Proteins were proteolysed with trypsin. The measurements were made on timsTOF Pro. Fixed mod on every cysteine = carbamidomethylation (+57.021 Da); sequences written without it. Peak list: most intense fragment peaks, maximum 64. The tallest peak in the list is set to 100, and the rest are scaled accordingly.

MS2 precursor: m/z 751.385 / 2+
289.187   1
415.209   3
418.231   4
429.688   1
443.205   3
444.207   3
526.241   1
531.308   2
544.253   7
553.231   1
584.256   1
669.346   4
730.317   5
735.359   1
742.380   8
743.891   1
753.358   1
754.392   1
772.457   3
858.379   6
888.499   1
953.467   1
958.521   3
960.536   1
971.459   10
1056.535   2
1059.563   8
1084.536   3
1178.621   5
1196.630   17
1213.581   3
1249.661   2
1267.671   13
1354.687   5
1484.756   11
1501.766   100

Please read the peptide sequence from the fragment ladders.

Precursor at m/z 751.385 and 2+, hence neutral mass 1500.755 Da.

The y-ion series, read from the C-terminus, with a start of 19.018 (water plus a proton):
y? 289.187: +270.169 = residues left unassigned
y? 418.231: +129.044 = E
y? 531.308: +113.077 = L/I
y? 772.457: +241.149 = a gap that could be L/I + Q
y? 958.521: +186.064 = a gap that could be W, or A + D, or E + G
y? 1059.563: +101.042 = T
y? 1196.630: +137.067 = H
y? 1267.671: +71.041 = A
y? 1354.687: +87.016 = S
Intact peptide (MH+) less the final y ion: 147.08 = F

b fragments, read from the N-terminus, starting with one proton (1.007):
b? 443.205: +442.198 = residues left unassigned
b? 544.253: +101.048 = T
b? 730.317: +186.064 = a gap that could be W, or A + D, or E + G
b? 858.379: +128.062 = Q
b? 971.459: +113.080 = L/I
b? 1084.536: +113.077 = L/I
b? 1213.581: +129.045 = E
Difference between MH+ less water and the last b ion: 270.17 = residues left unassigned

So far the sequence reads FSAHT{186.064}QLLE{270.169}, with masses in place of the unread parts. Read L as L or I.

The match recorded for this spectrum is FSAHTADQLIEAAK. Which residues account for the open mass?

- AD: calculated 186.064, observed 186.064
- AAK: calculated 270.169, observed 270.169
The whole peptide comes to 1500.757 Da, against 1500.755 measured.

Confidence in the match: very strong, 99%
Fragment ions:
289.19 → y_3
415.21 → a_4
418.23 → y_4
429.69 → b_8^2
443.21 → b_4
526.24 → b_5-H2O
531.31 → y_5
544.25 → b_5
669.35 → y_13-NH3^2
730.32 → b_7
742.38 → precursor-H2O^2
772.46 → y_7
858.38 → b_8
958.52 → y_9
971.46 → b_9
1059.56 → y_10
1084.54 → b_10
1178.62 → y_11-H2O
1196.63 → y_11
1213.58 → b_11
1249.66 → y_12-H2O
1267.67 → y_12
1354.69 → y_13
1501.77 → precursor